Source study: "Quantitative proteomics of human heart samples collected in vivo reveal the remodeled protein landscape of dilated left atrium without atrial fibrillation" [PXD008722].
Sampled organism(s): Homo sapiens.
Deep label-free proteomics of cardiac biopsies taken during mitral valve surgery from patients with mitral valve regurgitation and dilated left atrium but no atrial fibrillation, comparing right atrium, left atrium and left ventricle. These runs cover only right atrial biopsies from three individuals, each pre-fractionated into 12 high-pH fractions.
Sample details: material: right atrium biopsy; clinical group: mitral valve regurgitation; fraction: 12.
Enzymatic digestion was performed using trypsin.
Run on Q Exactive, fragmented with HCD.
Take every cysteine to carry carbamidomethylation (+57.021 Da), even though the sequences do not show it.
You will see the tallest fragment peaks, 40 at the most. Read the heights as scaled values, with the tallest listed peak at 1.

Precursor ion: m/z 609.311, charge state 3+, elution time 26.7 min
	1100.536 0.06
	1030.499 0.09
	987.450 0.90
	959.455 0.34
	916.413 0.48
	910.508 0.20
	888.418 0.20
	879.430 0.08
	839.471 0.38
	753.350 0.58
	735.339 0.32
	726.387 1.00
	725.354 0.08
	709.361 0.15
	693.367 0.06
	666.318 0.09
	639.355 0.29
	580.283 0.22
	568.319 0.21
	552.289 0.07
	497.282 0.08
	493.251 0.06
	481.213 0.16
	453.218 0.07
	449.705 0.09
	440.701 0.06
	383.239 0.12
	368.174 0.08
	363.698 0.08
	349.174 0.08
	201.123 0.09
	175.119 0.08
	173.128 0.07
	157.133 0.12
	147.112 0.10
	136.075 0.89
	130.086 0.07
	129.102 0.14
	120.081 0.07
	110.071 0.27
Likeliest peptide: SRSFTSSYAISAANHVK, probability 0.99
PTMs: none
Molecular formula: C79H124N24O26
Calculated monoisotopic mass: 1824.9119 Da
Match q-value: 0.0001
From protein: cGMP-inhibited 3',5'-cyclic phosphodiesterase 3A (PDE3A, Q14432)
Location: 490-506
Species: Homo sapiens
Measured neutral mass: 1824.911 Da
Matched peaks:
y7: 726.387
b9: 987.450
imm Y: 136.075
b7: 753.350
b8: 916.413
y8: 839.471
a9: 959.455
b7-18: 735.339
y6: 639.355
imm H: 110.071
y5: 568.319
y9: 910.508
a8: 888.418
y7-17: 709.361
y1-18: 129.102
y3: 383.239
y1: 147.112
int(IS): 201.123
b8-18^2+: 449.705
b6: 666.318
b7-18^2+: 368.174
y4: 497.282
y7^2+: 363.698
a7: 725.354
int(IS-28): 173.128
imm F: 120.081
y1-17: 130.086
b10: 1100.536